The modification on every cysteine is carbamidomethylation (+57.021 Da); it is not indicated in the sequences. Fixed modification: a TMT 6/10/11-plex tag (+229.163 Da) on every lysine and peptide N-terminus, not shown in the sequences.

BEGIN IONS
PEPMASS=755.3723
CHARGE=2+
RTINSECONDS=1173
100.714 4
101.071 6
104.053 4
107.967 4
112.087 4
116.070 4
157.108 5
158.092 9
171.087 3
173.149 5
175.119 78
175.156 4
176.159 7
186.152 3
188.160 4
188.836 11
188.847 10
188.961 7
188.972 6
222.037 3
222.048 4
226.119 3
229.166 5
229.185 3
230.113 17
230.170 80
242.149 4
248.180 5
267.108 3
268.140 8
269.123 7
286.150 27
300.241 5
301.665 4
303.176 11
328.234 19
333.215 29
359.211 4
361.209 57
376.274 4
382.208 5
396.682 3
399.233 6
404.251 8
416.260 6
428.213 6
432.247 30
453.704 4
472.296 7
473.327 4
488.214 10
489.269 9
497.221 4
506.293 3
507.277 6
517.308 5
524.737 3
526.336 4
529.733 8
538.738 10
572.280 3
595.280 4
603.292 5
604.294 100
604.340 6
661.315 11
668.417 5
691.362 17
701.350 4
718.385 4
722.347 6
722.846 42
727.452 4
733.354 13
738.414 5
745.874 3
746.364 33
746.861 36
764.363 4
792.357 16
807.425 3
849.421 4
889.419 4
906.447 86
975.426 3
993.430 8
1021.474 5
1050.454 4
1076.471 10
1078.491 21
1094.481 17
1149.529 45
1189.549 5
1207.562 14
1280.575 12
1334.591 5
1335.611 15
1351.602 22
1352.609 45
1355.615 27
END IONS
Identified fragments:
Q immonium	101.071
M immonium	104.053
R-NH3 immonium	112.087
y1-H2O	157.108
y1-NH3	158.092
y1	175.119
tag ion	230.170
internal-IQ	242.149
y2-NH3	286.150
y2	303.176
a1	333.215
b1	361.209
y3-NH3	399.233
a2	404.251
y3	416.260
b2	432.247
b3	489.269
y4	517.308
b4	604.294
y5	604.340
b5	661.315
y6-NH3	701.350
y6	718.385
prec-H2O++	746.364
prec-NH3++	746.861
a6	764.363
b6	792.357
y7	849.421
y8-NH3	889.419
y8	906.447
b8-H2O	975.426
b8	993.430
y9	1021.474
b9-H2O	1076.471
y10	1078.491
b9	1094.481
y11	1149.529
b10-H2O	1189.549
b10	1207.562
b11	1335.611
Matches:
1) MAGDGMNSTIQR | 0.99
PTMs: only the fixed ones; Calculated monoisotopic mass: 1508.7278 Da; Error: +1.5 ppm; Bonds covered: 11 of 11; Protein: Cell shape-determining protein MreB (mreB, A0A6P1ZIH9); Location: 185-196; Protein's organism: Oceanidesulfovibrio marinus; Measured neutral mass: 1508.730 Da

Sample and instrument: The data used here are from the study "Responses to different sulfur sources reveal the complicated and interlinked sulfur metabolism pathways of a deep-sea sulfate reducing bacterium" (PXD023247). The material is from Oceanidesulfovibrio marinus. The sample was digested using trypsin. Acquisition: HCD on Q Exactive Plus.